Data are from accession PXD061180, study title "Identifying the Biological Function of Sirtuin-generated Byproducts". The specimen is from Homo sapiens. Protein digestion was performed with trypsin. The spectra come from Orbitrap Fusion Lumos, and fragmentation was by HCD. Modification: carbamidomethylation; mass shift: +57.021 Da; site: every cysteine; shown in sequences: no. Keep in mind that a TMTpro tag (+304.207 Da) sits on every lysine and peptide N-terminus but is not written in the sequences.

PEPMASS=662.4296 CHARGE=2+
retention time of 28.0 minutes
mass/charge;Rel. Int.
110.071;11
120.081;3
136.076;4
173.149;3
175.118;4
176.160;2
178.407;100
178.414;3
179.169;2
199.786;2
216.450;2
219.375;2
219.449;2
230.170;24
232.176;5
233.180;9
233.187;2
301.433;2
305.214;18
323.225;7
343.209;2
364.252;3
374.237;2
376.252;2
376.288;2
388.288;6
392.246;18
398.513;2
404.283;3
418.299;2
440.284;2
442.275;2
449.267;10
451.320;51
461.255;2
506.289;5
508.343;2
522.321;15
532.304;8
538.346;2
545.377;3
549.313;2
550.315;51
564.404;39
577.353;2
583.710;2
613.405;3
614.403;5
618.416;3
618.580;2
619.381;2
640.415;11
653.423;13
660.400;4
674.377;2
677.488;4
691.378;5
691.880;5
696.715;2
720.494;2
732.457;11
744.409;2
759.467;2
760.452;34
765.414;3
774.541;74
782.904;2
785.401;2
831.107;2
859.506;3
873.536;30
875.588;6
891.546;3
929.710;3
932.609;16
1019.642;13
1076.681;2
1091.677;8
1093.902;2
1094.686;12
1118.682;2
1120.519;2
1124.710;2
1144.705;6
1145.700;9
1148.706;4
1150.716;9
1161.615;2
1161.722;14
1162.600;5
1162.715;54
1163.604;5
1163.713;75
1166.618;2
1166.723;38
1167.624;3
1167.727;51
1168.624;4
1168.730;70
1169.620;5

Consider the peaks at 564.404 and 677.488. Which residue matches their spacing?
Delta = 113.084; match: leucine or isoleucine (L/I) (residue mass 113.084).

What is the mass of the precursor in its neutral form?
1322.845 Da, which is the difference m/z − 1.00728 multiplied by 2.

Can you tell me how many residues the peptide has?
A total of 7 residues.

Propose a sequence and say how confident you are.
SGTPILK - very strong

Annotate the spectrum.
305.214,tag ion
364.252,a1
392.246,b1
449.267,b2
451.320,y1
522.321,a3
532.304,b3-H2O
550.315,b3
564.404,y2
653.423,prec-H2O++
677.488,y3
732.457,a5
760.452,b5
774.541,y4
873.536,b6
875.588,y5
932.609,y6

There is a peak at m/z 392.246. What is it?
Assignment for m/z 392.246: b1, i.e. the first residue (S), charge 1+.

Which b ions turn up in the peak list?
b1, b2, b3, b5 and b6.